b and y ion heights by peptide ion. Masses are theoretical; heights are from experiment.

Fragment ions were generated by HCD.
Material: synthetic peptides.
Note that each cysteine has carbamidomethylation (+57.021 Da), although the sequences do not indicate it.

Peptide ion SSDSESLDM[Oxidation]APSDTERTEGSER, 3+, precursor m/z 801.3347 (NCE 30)
[
* 848.858=100 <y15++>
* 948.916=88 <y17++>
* 682.308=86 <y12++>
* 791.344=50 <y14++>
* 717.826=49 <y13++>
* 1013.437=36 <y18++>
* 905.400=25 <y16++>
* 175.071=19 <b2+>
* 532.752=19 <y9++>
* 377.130=16 <b4+>
* 290.098=16 <b3+>
* 1056.953=14 <y19++>
* 633.781=12 <y11++>
]

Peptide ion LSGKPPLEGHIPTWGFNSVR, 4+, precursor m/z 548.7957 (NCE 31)
[
* 475.262=100 <y4+>
* 679.352=85 <y6+>
* 508.780=60 <b10++>
* 159.092=48 <immonium W>
* 903.968=42 <y16++>
* 1063.532=42 <y9+>
* 664.372=41 <b13++>
* 532.270=40 <y9++>
* 622.331=35 <y5+>
* 361.219=33 <y3+>
* 785.922=31 <b15++>
* 565.322=30 <b11++>
* 201.123=27 <b2+>
* 1129.636=21 <b11+>
* 175.119=13 <y1+>
* 602.981=12 <y16+++>
* 693.697=12 <y19+++>
* 855.442=11 <y15++>
* 311.669=11 <y5++>
* 386.240=10 <b4+>
* 879.493=9 <b9+>
* 1016.552=9 <b10+>
* 657.341=7 <y11++>
* 274.187=6 <y2+>
* 258.145=5 <b3+>
]

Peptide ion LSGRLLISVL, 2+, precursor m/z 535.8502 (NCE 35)
[
* 840.530=100 <b8+>
* 753.498=63 <b7+>
* 132.102=56 <y1+>
* 640.414=54 <b6+>
* 939.599=43 <b9+>
* 231.170=26 <y2+>
* 201.123=22 <b2+>
* 957.609=18 <y9+>
* 527.330=12 <b5+>
* 420.769=12 <b8++>
]

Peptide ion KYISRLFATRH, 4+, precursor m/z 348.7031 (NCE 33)
[
* 156.077=100 <y1+>
* 494.278=94 <y8++>
* 550.820=56 <y9++>
* 484.263=17 <y4+>
* 413.226=15 <y3+>
* 631.331=6 <y5+>
* 744.415=5 <y6+>
* 312.178=5 <y2+>
* 450.762=4 <y7++>
* 632.352=3 <y10++>
* 207.116=3 <y3++>
* 242.635=2 <y4++>
* 329.854=2 <y8+++>
* 324.695=2 <b5++>
* 367.549=2 <y9+++>
* 381.237=1 <b6++>
* 492.282=1 <b4+>
* 540.814=1 <b9++>
* 421.903=1 <y10+++>
]

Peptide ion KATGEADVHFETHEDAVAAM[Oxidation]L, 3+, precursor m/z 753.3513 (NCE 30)
[
* 869.887=100 <b16++>
* 279.137=89 <y2+>
* 919.421=69 <b17++>
* 350.174=57 <y3+>
* 834.368=54 <b15++>
* 954.940=53 <b18++>
* 990.458=44 <b19++>
* 673.315=30 <b7+>
* 835.387=20 <y8+>
* 712.334=17 <b13++>
* 772.384=13 <b8+>
* 200.139=13 <b2+>
* 455.225=13 <b9++>
* 776.855=12 <b14++>
* 132.102=12 <y1+>
* 909.442=11 <b9+>
* 593.280=9 <b11++>
* 421.212=9 <y4+>
* 244.129=5 <b5++>
]